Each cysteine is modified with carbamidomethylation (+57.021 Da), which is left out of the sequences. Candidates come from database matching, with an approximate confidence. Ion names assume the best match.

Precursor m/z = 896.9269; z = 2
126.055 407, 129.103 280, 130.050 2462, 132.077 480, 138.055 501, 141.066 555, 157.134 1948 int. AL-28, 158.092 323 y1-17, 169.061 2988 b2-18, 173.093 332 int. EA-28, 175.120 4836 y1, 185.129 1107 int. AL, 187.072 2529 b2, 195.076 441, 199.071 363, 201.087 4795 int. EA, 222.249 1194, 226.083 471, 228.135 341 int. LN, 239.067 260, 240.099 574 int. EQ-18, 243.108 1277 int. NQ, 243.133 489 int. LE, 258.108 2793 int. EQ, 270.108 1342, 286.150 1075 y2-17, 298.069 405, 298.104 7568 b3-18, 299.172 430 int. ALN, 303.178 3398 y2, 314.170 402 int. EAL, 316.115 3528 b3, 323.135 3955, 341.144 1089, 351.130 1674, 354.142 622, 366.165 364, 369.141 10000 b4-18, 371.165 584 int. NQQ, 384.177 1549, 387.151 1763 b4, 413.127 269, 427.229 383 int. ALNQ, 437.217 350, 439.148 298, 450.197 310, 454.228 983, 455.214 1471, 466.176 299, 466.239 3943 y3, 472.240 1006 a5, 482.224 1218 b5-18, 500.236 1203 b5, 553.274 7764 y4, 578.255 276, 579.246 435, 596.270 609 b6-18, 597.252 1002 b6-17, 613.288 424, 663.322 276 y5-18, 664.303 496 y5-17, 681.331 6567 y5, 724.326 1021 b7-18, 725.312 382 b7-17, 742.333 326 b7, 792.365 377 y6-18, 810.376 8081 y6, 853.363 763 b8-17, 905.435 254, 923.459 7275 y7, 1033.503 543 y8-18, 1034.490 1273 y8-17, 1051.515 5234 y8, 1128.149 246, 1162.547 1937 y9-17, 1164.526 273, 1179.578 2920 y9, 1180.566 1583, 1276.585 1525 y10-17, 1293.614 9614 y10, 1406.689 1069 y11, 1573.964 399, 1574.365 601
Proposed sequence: EGEALNQQLEQSYQR (prob. 0.99)
Mods: none | Molecular formula: C74H117N23O29 | Monoisotopic mass: 1791.8388 Da | Mass error: +0.3 ppm | Share of listed intensity explained: 82% | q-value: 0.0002 | Protein: PRO11 (pro11, A0A8S8ZGG8) | Residues: 201-215 | Organism: Sordaria macrospora | Neutral mass: 1791.839 Da

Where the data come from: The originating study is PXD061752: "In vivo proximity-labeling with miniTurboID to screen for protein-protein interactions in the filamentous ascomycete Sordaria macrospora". Derived from Sordaria macrospora. Conditions of this sample: material: mycelium, biotin affinity-enriched proteins; medium: Biomalt maize medium. For digestion, trypsin was used. Instrument of acquisition: Q Exactive HF. The software merged each recognised isotope cluster into one peak at charge 1.